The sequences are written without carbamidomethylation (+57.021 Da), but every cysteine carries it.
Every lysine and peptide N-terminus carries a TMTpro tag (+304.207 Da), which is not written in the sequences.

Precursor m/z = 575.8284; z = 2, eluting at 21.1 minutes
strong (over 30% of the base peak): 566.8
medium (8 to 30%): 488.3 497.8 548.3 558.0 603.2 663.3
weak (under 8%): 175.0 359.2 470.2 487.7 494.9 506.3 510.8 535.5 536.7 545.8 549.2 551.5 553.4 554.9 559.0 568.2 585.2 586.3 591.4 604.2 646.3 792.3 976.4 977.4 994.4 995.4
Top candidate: RSDEALR
Confidence in the match: fairly high
Elemental formula: C41[13C]7H84N14[15N]2O16; Explained intensity: 79%; Bonds covered: 4 of 6; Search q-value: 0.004; Protein match: Delayed-rectifier potassium channel regulatory subunit KCNS1 (KCNS1, Q96KK3); Organism: Homo sapiens; Observed mass: 1149.642 Da; Order not fixed by the main ion series: R1-S2, A5-L6
Identified fragments: 566.8 is precursor-H2O++, 488.3 is y4, 663.3 is b3, 603.2 is y5, 548.3 is b2, 359.2 is y3, 792.3 is b4, 976.4 is b6, 175.0 is y1, 549.2 is b2 isotope, 977.4 is b6 isotope, 604.2 is y5 isotope

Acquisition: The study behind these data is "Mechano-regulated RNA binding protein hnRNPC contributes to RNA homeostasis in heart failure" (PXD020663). The sample comes from Homo sapiens. The enzyme used for digestion was trypsin. For these measurements the instrument was Orbitrap Fusion Lumos and fragmentation was done by CID. MS2 resolution: low (0.5 m/z tolerance).